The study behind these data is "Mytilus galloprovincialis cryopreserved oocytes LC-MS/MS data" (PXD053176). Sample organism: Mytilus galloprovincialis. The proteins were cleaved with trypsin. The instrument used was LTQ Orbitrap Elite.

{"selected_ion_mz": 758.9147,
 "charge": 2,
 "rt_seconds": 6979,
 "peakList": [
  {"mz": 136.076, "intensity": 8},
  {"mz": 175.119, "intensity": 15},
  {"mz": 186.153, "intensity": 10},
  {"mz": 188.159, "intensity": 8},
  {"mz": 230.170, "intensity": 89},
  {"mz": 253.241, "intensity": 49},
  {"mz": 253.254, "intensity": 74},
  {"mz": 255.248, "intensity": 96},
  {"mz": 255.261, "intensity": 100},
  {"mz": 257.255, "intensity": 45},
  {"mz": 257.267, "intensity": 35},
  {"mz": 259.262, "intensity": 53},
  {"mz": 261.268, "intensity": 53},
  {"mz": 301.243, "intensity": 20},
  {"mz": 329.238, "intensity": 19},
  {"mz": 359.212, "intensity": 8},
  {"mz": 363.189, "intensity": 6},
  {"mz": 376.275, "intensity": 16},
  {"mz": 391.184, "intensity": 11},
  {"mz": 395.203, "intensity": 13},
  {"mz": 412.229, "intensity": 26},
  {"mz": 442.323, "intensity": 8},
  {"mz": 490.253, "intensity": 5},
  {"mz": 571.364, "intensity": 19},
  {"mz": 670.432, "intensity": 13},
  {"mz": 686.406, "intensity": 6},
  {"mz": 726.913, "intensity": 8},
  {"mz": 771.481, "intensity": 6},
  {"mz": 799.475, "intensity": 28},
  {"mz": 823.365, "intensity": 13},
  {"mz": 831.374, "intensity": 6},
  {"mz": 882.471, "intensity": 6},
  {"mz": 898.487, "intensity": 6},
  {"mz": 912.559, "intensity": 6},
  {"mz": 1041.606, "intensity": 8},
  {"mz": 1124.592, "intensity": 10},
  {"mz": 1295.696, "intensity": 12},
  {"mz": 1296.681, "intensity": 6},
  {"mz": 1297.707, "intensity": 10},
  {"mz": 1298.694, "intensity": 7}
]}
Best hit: [TMT6plex]-VLEVEIEPGM[Oxidation]R [85%]
PTMs: a TMT 6/10/11-plex tag on the N-terminus and oxidation on M10
Molecular formula: C63[13C]4H114N15[15N]O21S
Calculated mass: 1515.8170 Da
Cleavages seen: 8 of 10
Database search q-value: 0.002
From protein: DnaJ homolog subfamily B member 11 (MGAL_10B002755, A0A8B6DP55)
Location: 208-218
Precursor neutral mass: 1515.815 Da
Ions assigned:
175.119  y1
230.170  tag ion
301.243  a1
329.238  b1
412.229  y4-CH4SO
442.323  b2
571.364  b3
670.432  b4
726.913  precursor-CH4SO^2
771.481  a5
799.475  b5
882.471  y8-CH4SO
912.559  b6
1041.606  b7
1124.592  y10-CH4SO